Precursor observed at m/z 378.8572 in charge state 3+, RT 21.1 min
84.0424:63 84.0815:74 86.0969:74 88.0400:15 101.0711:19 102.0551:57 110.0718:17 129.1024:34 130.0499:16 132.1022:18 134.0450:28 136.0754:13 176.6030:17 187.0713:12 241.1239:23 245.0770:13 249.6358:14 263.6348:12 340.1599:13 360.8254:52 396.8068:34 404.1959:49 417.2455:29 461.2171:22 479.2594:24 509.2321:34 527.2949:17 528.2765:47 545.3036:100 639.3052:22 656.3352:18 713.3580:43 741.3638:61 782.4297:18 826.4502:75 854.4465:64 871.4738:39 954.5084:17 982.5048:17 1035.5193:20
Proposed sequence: KQM(ox)GEQREL
Estimated confidence: firm, 99%
Next best: -
Intensity explained: 42%
Bonds covered: 5 of 8
Stretches of unproven order: K1-M3, R7-E8
Ions assigned: y4 545.30, imm K-NH3 84.08, imm L/I 86.10, imm E 102.06, b3 404.20, y4-NH3 528.28, y6-H2O 713.36, y3 417.25, b4 461.22, imm Q 101.07, y1 132.10, y5-H2O 656.34, y4-H2O 527.29

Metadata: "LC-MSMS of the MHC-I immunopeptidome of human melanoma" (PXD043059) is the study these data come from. The sample was taken from Homo sapiens. These peptides were analyzed without prior protease digestion. Measurements were performed with orbitrap as the instrument.